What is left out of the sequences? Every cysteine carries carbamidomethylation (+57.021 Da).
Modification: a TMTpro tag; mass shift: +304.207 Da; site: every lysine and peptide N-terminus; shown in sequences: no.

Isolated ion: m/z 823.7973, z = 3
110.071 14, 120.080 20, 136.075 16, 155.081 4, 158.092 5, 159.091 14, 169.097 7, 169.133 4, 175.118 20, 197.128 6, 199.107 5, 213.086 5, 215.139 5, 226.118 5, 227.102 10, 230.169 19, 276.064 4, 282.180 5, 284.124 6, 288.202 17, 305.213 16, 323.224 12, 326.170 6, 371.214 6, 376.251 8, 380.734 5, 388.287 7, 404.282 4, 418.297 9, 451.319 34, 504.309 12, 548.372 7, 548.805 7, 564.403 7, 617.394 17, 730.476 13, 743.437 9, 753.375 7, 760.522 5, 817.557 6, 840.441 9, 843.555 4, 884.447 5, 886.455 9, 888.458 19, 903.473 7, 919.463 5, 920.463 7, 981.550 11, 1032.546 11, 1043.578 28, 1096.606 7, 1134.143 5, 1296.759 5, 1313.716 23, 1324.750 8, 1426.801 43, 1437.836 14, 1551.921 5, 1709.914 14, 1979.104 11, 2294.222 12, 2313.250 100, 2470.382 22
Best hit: GELRPADLPAIISTWQELR
Probability correct: 0.99
Calculated monoisotopic mass: 2468.3712 Da
Precursor error: -0.5 ppm
Matched intensity: 36%
Source protein: Serine--tRNA ligase, mitochondrial (Sars2, Q9JJL8)
Protein positions: 79-97
Order not fixed by the main ion series: G1-E2, L3-R4, P5-D7, P9-A10, S13-E17
Assigned peaks:
  158.092 y_1-NH3
  159.091 imm. W
  175.118 y_1
  282.180 LPA internal
  284.124 PAD internal
  288.202 y_2
  305.213 tag ion
  326.170 DLP internal
  380.734 b_4^2
  743.437 b_4-NH3
  919.463 y_7
  981.550 y_17-NH3^2
  1032.546 y_8
  1043.578 b_7
  1296.759 a_10
  1313.716 y_11
  1324.750 b_10
  1426.801 y_12
  1437.836 b_11
  1709.914 y_15
  1979.104 y_17

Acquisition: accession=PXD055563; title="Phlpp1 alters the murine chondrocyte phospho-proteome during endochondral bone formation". The sample derives from Mus musculus. Conditions of this sample: material: chondrocytes; extract: total protein (unenriched); fraction: 11. Protease: trypsin. Spectra were acquired on Orbitrap Fusion Lumos.